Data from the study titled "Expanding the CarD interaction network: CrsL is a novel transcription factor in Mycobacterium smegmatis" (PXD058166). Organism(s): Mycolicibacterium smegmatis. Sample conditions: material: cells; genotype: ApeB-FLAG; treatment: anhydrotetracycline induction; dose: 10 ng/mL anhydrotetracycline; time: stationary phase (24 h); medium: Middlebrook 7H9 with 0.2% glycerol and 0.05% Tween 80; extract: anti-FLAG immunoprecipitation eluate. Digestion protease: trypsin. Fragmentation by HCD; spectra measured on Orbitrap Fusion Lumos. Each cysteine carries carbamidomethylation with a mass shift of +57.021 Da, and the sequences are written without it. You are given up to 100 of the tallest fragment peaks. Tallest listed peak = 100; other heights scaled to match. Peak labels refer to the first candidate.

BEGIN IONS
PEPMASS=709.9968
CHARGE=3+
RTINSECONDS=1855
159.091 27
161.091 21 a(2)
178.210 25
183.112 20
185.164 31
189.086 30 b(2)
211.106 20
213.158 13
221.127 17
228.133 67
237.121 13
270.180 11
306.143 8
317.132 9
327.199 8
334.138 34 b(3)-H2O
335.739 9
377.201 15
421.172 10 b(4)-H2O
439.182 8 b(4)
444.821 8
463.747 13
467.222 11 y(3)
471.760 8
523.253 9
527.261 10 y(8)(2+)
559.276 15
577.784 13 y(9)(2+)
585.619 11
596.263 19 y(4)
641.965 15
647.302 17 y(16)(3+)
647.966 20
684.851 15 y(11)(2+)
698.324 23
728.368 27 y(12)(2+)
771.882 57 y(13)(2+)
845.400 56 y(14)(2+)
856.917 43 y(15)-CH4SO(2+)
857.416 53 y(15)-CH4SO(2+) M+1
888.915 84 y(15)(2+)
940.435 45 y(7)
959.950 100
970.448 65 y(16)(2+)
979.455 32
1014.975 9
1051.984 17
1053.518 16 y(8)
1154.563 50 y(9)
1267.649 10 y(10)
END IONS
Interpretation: STYSM(+15.99)SSTLTLTKDEYER
Match confidence: 0.99
Mods: oxidation on M5 | Calculated monoisotopic mass: 2126.9678 Da | Precursor mass error: +0.4 ppm | Bond coverage: 12 of 17 | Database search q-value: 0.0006 | Order not shown by the fragments: S1-T2, T12-D14, Y16-R18